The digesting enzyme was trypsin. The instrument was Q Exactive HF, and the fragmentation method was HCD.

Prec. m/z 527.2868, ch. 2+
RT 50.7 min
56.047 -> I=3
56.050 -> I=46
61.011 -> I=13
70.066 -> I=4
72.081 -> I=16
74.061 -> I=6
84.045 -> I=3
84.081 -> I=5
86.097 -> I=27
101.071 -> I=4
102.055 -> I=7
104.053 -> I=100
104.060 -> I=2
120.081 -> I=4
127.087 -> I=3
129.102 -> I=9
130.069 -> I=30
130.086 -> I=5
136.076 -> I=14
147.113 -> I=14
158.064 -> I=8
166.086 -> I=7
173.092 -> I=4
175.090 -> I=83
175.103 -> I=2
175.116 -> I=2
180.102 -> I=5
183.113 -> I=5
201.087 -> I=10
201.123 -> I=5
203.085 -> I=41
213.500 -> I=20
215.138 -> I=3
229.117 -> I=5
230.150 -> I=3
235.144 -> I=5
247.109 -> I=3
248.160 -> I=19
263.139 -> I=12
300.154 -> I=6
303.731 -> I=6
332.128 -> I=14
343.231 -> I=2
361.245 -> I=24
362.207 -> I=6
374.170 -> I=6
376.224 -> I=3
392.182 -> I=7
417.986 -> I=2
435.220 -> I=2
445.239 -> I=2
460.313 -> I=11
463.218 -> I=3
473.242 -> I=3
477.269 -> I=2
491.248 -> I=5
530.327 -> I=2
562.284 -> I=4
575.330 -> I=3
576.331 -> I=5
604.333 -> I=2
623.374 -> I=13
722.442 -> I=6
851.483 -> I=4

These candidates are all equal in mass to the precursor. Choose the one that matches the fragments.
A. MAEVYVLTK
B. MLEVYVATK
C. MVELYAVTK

Answer: A
Looking at matched b and y ions, we get 9 for A, 4 for B and 3 for C.

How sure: secure
Matched peaks: {"imm(V)": 72.081, "imm(T)": 74.061, "imm(E-H2O)": 84.045, "imm(K-NH3)": 84.081, "imm(L/I)": 86.097, "imm(E)": 102.055, "imm(M)": 104.053, "y1-H2O": 129.102, "y1-NH3": 130.086, "imm(Y)": 136.076, "y1": 147.113, "int. AE-CO": 173.092, "a2": 175.090, "int. AE": 201.087, "int. EV-CO": 201.123, "b2": 203.085, "int. LT": 215.138, "int. EV": 229.117, "y2-H2O": 230.150, "int. VY-CO": 235.144, "y2": 248.160, "int. VY": 263.139, "int. AEV": 300.154, "b3": 332.128, "y3-H2O": 343.231, "y3": 361.245, "int. VYV": 362.207, "int. EVY-H2O": 374.170, "int. YVL": 376.224, "int. EVY": 392.182, "y4": 460.313, "int. AEVY": 463.218, "int. YVLT": 477.269, "int. EVYV": 491.248, "y5": 623.374, "y6": 722.442, "y7": 851.483}